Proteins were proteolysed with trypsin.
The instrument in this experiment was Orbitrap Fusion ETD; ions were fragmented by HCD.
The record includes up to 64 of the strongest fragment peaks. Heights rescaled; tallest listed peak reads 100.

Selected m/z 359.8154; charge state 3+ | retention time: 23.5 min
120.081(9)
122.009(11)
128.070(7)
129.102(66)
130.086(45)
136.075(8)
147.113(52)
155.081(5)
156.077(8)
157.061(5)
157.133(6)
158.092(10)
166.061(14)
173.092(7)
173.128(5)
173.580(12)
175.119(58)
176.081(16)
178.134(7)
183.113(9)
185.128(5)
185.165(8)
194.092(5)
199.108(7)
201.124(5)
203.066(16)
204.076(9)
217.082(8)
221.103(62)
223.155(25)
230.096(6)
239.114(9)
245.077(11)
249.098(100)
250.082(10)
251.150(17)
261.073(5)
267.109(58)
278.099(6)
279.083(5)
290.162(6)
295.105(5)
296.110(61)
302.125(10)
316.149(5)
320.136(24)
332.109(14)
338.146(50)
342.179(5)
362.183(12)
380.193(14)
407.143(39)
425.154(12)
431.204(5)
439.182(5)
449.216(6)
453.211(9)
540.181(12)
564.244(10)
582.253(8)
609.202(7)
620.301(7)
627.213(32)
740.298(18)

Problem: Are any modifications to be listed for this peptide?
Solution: Yes. Present: methylthio (MMTS) blocking on C8.

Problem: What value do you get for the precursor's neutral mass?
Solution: 1076.424 Da, obtained as 3 × (m/z − 1.00728).

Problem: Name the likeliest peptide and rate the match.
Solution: AEHISDEC[Methylthio]K
ID confidence: high, 99%

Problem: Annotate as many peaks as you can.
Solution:
m/z 129.10: y1-H2O
m/z 130.09: y1-NH3
m/z 147.11: y1
m/z 173.09: a2
m/z 204.08: y3-H2O++
m/z 278.10: y2-H2O
m/z 279.08: y2-NH3
m/z 296.11: y2
m/z 316.15: internal ISD
m/z 320.14: b3-H2O
m/z 332.11: internal SDE
m/z 338.15: b3
m/z 362.18: internal EHI-H2O
m/z 380.19: internal EHI
m/z 407.14: y3-H2O
m/z 425.15: y3
m/z 439.18: y7++
m/z 453.21: internal HISD
m/z 540.18: y4
m/z 609.20: y5-H2O
m/z 627.21: y5
m/z 740.30: y6

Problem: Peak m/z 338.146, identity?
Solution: At m/z 338.146 the ion is b3, which denotes the first 3 residues (AEH), charge 1+.

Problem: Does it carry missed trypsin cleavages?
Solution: Missed sites: 0.